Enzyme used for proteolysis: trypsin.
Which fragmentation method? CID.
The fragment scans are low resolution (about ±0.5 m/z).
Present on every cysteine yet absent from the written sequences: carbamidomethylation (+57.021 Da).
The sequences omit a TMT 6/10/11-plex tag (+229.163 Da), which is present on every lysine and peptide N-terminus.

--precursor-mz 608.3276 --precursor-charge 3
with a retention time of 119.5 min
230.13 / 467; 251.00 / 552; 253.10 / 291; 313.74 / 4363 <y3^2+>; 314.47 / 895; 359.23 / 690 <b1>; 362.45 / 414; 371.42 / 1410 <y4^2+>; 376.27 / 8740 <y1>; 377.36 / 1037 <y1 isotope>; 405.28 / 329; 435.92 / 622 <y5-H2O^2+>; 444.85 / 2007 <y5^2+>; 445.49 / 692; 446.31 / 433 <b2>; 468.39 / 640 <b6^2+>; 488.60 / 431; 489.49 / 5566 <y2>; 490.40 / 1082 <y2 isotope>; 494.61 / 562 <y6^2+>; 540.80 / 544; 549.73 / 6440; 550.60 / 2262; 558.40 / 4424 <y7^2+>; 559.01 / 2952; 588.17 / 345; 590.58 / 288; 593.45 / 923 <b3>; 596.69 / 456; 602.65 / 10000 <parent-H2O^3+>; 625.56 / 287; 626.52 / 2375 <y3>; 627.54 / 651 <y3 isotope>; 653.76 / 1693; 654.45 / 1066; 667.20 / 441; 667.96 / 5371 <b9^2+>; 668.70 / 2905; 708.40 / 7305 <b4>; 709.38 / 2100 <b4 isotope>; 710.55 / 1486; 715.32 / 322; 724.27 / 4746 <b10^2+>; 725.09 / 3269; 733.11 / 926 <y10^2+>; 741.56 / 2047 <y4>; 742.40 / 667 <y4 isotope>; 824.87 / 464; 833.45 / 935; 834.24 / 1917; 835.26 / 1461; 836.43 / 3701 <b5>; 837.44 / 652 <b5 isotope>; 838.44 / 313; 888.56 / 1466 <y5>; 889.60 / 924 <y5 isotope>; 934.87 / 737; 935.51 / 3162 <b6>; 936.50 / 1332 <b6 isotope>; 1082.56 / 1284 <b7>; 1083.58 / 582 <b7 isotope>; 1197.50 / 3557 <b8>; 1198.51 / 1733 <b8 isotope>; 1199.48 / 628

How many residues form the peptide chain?
The peptide has 11 residues.

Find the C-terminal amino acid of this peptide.
It is lysine (K).

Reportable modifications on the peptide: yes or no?
Nope.

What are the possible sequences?
1. ESFDQVFDHLK: 99%

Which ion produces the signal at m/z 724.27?
m/z 724.27 is labelled b10^2+, which refers to the first 10 residues (ESFDQVFDHL), charge 2+.

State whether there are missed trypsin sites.
None present.

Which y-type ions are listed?
y1, y2, y3, y4, y5, y6, y7 and y10.

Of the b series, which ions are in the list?
b1, b2, b3, b4, b5, b6, b7, b8, b9 and b10.